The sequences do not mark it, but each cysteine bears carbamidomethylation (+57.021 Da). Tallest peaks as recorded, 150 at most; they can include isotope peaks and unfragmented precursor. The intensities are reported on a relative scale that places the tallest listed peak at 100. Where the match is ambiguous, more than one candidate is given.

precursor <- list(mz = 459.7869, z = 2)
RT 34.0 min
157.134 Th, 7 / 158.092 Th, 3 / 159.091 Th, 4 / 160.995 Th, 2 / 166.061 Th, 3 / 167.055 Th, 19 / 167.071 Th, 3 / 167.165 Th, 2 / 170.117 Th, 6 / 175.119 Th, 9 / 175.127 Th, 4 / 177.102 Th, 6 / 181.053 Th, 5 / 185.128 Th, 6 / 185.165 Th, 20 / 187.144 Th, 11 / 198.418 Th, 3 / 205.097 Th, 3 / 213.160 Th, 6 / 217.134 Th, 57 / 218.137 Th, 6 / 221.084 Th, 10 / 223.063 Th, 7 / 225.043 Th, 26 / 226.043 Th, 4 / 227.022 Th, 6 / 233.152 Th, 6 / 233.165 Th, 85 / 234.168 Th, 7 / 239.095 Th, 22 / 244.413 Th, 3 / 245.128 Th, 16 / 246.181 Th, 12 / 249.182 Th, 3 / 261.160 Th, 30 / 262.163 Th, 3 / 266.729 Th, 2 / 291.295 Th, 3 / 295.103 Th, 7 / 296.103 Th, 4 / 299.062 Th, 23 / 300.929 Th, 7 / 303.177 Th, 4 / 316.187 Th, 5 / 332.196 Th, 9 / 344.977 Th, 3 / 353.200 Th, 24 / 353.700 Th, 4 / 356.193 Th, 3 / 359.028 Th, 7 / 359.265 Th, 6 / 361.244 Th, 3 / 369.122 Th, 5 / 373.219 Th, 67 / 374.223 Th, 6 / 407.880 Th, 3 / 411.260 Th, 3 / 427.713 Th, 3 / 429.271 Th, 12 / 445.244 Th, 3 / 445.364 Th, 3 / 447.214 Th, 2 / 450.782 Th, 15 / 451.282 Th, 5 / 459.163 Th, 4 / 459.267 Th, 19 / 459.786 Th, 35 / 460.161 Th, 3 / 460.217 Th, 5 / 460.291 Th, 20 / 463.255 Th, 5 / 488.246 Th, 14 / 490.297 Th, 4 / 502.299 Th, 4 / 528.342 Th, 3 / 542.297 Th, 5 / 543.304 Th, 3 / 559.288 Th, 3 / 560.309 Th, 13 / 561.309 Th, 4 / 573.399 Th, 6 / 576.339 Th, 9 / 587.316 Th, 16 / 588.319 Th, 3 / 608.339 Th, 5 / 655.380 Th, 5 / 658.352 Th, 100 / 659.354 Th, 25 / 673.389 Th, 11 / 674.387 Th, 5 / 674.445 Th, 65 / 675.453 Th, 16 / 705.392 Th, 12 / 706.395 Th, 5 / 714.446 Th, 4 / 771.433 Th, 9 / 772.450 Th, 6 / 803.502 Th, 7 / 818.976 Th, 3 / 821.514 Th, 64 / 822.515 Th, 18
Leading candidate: PFTK(hib)LVK
Probability: 90%
PTMs: hydroxyisobutyrylation on K4
Theoretical neutral mass: 917.5586 Da
Mass error: +0.7 ppm
Neutral mass: 917.559 Da
What each peak is:
y5	674.445
y6	821.514
a2	217.134
precursor++	459.786
precursor++ isotope	460.291
y6 isotope	822.515
b2	245.128
y5 isotope	675.453
precursor-H2O++	450.782
b4	560.309
y2	246.181
int. TK(hib)L	429.271
b5	673.389
int. FTK(hib)L	576.339
y6-H2O	803.502
y4	573.399
y3	359.265
a2 isotope	218.137
b5-H2O	655.380
b5 isotope	674.387
precursor-H2O++ isotope	451.282
int. FTK(hib)	463.255
b4-H2O	542.297
b4 isotope	561.309
b4-H2O isotope	543.304
int. TK(hib)LV	528.342
y6++	411.260
int. FTK(hib)-H2O	445.244

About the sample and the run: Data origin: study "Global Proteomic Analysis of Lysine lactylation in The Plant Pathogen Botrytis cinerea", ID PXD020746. Conditions of this sample: organism: Botrytis cinerea; strain: B05.10; material: mycelium; genotype: wild type; medium: YEPD; extract: anti-lactyllysine enriched tryptic peptides. Proteins were subjected to digestion with trypsin. Fragmentation: HCD; instrument: Q Exactive HF.